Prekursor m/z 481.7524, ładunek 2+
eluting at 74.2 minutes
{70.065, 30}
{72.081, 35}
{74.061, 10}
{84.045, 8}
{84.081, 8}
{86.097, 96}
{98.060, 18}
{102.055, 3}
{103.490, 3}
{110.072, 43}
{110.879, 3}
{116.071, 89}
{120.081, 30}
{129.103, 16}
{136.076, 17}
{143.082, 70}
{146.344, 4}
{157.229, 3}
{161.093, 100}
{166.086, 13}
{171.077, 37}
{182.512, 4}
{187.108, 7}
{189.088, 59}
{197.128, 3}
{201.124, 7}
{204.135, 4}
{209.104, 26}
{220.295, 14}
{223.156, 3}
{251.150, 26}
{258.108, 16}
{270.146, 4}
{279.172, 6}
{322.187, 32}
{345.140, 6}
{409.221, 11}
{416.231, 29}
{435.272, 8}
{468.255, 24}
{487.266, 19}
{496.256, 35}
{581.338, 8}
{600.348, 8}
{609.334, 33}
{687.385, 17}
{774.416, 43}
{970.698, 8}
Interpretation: STSSIAHLF (prob. 99%)
Formula: C43H67N11O14; Monoisotopic mass: 961.4869 Da; Mass error: +3.5 ppm; Intensity explained: 59%; Taxon: Homo sapiens; Neutral mass: 961.490 Da; Order not fixed by the main ion series: S1-T2
Annotated peaks:
ion	m/z
Imm-T	74.061
Imm-L/I	86.097
Imm-H	110.072
Imm-F	120.081
a2	161.093
y1	166.086
b2-H2O	171.077
b2	189.088
int(SI)	201.124
int(AH)	209.104
int(HL-CO)	223.156
int(HL)	251.150
b3-H2O	258.108
y2	279.172
int(IAH)	322.187
b4-H2O	345.140
int(SIAH)	409.221
y3	416.231
int(IAHL)	435.272
y4	487.266
y5	600.348
y6	687.385
y7	774.416

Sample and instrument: The sample originates from Homo sapiens. Sample details: extract: MHC class I immunoprecipitated peptides. These are peptides measured without any protease digest. The instrument in this experiment was orbitrap.